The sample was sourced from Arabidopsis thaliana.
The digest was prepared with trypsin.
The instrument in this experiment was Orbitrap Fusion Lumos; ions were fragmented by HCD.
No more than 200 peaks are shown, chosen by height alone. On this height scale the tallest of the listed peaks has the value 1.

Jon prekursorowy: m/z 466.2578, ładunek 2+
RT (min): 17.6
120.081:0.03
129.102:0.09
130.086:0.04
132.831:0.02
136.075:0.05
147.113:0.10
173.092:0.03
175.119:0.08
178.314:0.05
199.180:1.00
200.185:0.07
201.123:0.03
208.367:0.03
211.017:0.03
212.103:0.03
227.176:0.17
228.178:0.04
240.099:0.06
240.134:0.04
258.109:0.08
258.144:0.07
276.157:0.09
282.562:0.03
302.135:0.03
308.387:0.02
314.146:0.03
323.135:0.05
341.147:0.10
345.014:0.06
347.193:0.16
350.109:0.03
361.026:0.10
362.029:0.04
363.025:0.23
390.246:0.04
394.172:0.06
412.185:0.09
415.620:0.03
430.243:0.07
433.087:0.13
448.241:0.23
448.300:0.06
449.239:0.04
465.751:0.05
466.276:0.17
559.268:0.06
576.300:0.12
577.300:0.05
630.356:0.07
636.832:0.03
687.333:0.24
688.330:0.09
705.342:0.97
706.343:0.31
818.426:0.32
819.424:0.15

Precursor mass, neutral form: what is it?
Computed: 930.501 Da. Method: (m/z − 1.00728) × 2.

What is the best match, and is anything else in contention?
LIEQTAEK [near certain, 99%]

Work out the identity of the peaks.
129.102	y1-H2O
130.086	y1-NH3
147.113	y1
173.092	internal-TA
199.180	a2
200.185	a2+i
227.176	b2
228.178	b2+i
240.099	internal-EQ-H2O
258.109	internal-EQ
258.144	y2-H2O
276.157	y2
302.135	internal-TAE
347.193	y3
448.241	y4
449.239	y4+i
559.268	y5-NH3
576.300	y5
577.300	y5+i
687.333	y6-H2O
705.342	y6
706.343	y6+i
818.426	y7
819.424	y7+i

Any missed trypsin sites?
Zero missed sites.